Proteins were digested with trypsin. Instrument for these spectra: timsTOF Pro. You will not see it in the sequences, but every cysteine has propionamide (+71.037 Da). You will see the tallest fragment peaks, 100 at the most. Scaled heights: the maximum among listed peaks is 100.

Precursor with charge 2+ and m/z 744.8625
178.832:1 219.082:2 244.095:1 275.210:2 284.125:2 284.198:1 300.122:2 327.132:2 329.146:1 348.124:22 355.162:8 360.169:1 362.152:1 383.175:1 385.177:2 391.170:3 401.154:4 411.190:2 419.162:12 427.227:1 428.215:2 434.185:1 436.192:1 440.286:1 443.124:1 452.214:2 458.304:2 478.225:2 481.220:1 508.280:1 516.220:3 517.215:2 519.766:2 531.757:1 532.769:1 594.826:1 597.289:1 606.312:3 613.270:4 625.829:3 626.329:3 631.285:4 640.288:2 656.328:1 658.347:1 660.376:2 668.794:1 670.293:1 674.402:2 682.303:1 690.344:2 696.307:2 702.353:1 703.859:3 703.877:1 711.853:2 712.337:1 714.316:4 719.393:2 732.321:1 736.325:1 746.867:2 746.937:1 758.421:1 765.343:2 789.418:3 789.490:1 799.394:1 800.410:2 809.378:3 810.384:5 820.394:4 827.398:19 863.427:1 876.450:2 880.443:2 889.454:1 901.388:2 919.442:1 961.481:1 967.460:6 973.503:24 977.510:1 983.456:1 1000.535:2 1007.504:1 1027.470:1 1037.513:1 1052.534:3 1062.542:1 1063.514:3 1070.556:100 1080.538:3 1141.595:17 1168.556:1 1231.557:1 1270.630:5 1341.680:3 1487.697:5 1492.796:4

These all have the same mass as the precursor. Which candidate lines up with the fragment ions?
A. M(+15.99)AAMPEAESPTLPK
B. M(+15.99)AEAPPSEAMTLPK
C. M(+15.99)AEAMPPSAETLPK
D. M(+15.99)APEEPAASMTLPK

B: M(+15.99)AEAPPSEAMTLPK.

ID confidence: 0.99
Peak assignments: 458.304 = y4+ | 660.376 = y6+ | 789.418 = y7+ | 876.450 = y8+ | 973.503 = y9+ | 1070.556 = y10+ | 1141.595 = y11+ | 1270.630 = y12+ | 1341.680 = y13+ | 219.082 = b2+ | 348.124 = b3+ | 419.162 = b4+ | 516.220 = b5+ | 613.270 = b6+ | 440.286 = y4-H2O+ | 1052.534 = y10-H2O+ | 284.125 = b3-CH4SO+ | 355.162 = b4-CH4SO+ | 401.154 = b4-H2O+ | 452.214 = b5-CH4SO+ | 765.343 = b8-CH4SO+ | 411.190 = int. PPSE